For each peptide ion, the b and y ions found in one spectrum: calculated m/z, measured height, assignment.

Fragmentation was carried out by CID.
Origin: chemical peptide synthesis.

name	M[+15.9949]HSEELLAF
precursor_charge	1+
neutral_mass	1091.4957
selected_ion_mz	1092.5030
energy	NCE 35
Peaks
501.176 Th, 30 = b4
630.219 Th, 80 = b5
743.303 Th, 250 = b6
808.409 Th, 10 = y7
856.387 Th, 679 = b7
927.424 Th, 999 = b8
945.468 Th, 20 = y8

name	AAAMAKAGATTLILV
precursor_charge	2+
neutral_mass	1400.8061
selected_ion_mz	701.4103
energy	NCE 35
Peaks
231.170 Th, 50 = y2
344.254 Th, 30 = y3
345.159 Th, 20 = b4
416.196 Th, 50 = b5
457.338 Th, 10 = y4
473.245 Th, 30 = b11++
529.787 Th, 230 = b12++
544.291 Th, 90 = b6
558.386 Th, 40 = y5
586.329 Th, 999 = b13++
594.855 Th, 20 = y12++
615.328 Th, 60 = b7
630.373 Th, 30 = y13++
642.871 Th, 619 = b14++
659.434 Th, 50 = y6
665.892 Th, 20 = y14++
672.350 Th, 60 = b8
730.471 Th, 20 = y7
743.387 Th, 70 = b9
844.435 Th, 50 = b10
858.529 Th, 40 = y9
945.482 Th, 50 = b11
986.624 Th, 20 = y10
1057.662 Th, 20 = y11
1058.566 Th, 200 = b12
1171.650 Th, 240 = b13

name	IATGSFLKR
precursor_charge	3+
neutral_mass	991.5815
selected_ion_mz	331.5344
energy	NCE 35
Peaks
185.128 Th, 130 = b2
325.703 Th, 779 = y5++
354.214 Th, 20 = y6++
404.737 Th, 999 = y7++
440.256 Th, 360 = y8++

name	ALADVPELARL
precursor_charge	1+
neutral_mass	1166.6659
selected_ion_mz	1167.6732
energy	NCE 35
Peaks
472.324 Th, 60 = y4
698.420 Th, 60 = y6
797.488 Th, 999 = y7
912.515 Th, 20 = y8
1036.579 Th, 40 = b10

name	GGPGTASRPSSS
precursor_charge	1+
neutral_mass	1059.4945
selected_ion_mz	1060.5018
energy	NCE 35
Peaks
370.172 Th, 50 = b5
377.167 Th, 70 = y4
441.209 Th, 110 = b6
528.241 Th, 130 = b7
533.268 Th, 20 = y5
620.300 Th, 80 = y6
684.342 Th, 999 = b8
691.337 Th, 130 = y7
781.395 Th, 10 = b9
792.385 Th, 30 = y8
849.406 Th, 110 = y9
868.427 Th, 40 = b10
946.459 Th, 150 = y10
955.459 Th, 450 = b11
1003.480 Th, 80 = y11

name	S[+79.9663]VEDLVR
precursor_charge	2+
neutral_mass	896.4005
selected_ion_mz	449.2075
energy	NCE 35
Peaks
175.119 Th, 699 = y1
251.653 Th, 40 = y4++
267.074 Th, 220 = b2
274.187 Th, 849 = y2
316.174 Th, 110 = y5++
365.708 Th, 10 = y6++
387.271 Th, 290 = y3
396.117 Th, 180 = b3
502.298 Th, 609 = y4
511.144 Th, 70 = b4
624.228 Th, 140 = b5
631.341 Th, 999 = y5
723.296 Th, 140 = b6
730.409 Th, 20 = y6

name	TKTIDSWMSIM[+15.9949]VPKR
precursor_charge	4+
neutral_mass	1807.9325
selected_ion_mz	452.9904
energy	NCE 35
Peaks
175.119 Th, 20 = y1
230.150 Th, 20 = b2
280.158 Th, 20 = b5++
282.834 Th, 20 = y7+++
323.689 Th, 30 = y5++
326.514 Th, 160 = y8+++
380.231 Th, 120 = y6++
416.714 Th, 170 = b7++
417.551 Th, 170 = y10+++
423.747 Th, 579 = y7++
444.282 Th, 240 = b4
482.234 Th, 110 = b8++
489.267 Th, 999 = y8++
493.588 Th, 20 = y12+++
499.335 Th, 30 = y4
525.750 Th, 20 = b9++
527.271 Th, 30 = y13+++
559.309 Th, 50 = b5
569.969 Th, 50 = y14+++
582.307 Th, 70 = y9++
625.823 Th, 40 = y10++
646.370 Th, 50 = y5
683.336 Th, 20 = y11++
832.420 Th, 50 = b7

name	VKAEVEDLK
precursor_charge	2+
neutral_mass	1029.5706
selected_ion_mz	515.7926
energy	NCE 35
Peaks
147.113 Th, 10 = y1
228.171 Th, 30 = b2
260.197 Th, 609 = y2
299.208 Th, 60 = b3
375.224 Th, 40 = y3
402.211 Th, 10 = y7++
428.250 Th, 30 = b4
442.740 Th, 20 = b8++
466.258 Th, 20 = y8++
504.266 Th, 40 = y4
527.319 Th, 20 = b5
603.335 Th, 60 = y5
656.361 Th, 40 = b6
732.377 Th, 50 = y6
771.388 Th, 999 = b7
803.415 Th, 450 = y7
884.472 Th, 100 = b8